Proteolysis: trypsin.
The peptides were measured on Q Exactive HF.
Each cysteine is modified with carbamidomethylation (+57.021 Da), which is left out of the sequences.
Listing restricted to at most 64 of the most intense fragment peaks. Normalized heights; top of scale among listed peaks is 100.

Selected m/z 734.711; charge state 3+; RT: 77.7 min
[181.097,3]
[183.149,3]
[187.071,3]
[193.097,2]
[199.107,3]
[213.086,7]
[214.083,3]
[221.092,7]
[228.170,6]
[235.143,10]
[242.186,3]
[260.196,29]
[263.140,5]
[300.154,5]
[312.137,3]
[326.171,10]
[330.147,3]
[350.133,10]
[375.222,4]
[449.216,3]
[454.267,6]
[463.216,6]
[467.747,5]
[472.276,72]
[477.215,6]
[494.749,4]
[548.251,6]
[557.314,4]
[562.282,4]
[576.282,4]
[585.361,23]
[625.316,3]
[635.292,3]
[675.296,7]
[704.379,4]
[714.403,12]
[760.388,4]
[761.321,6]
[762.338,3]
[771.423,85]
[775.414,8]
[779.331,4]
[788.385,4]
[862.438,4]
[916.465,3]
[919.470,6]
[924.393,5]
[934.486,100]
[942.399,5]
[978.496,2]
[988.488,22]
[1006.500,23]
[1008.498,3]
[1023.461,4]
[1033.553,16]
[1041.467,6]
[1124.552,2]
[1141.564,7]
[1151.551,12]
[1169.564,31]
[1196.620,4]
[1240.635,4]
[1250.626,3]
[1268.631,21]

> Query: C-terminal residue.
Lysine (K).

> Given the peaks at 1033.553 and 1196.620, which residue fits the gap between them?
The peaks are 163.067 apart, matching tyrosine (Y) with residue mass 163.063.

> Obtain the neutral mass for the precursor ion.
2201.111 Da, which is the difference m/z − 1.00728 multiplied by 3.

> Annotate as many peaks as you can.
* 260.20 = y2
* 375.22 = y3
* 472.28 = y4
* 585.36 = y5
* 714.40 = y6
* 771.42 = y7
* 934.49 = y8
* 467.75 = y8²⁺
* 1033.55 = y9
* 1196.62 = y10
* 228.17 = b2
* 557.31 = b5
* 704.38 = b6
* 775.41 = b7
* 919.47 = b9
* 1006.50 = b10
* 1169.56 = b11
* 1268.63 = b12
* 242.19 = y2-H2O
* 454.27 = y4-H2O
* 988.49 = b10-H2O
* 494.75 = b10-H2O²⁺
* 1151.55 = b11-H2O
* 576.28 = b11-H2O²⁺
* 1250.63 = b12-H2O
* 1141.56 = a11
* 1240.64 = a12
* 181.10 = int(PT-H2O)
* 187.07 = int(GE)
* 193.10 = int(YG-CO)
* 199.11 = int(PT)
* 213.09 = int(PD)
* 221.09 = int(YG)
* 235.14 = int(YV-CO)
* 263.14 = int(YV)
* 300.15 = int(GEL)
* 312.14 = int(PTM-H2O)
* 326.17 = int(LPD)
* 330.15 = int(PTM)
* 350.13 = int(YGE)
* 463.22 = int(YGEL)
* 477.22 = int(PTMF)
* 548.25 = int(PTMFA)

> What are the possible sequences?
KVPTMFASGSYVYGELPDLK
Estimated probability: 99%

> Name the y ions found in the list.
y2, y3, y4, y5, y6, y7, y8, y9 and y10.

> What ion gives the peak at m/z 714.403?
m/z 714.403 corresponds to y6, i.e. the last 6 residues (ELPDLK), charge 1+.

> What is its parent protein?
Serpin domain-containing protein (A0A7M7IUW1), residues 219 to 238; number of other genes with the same peptide: 17.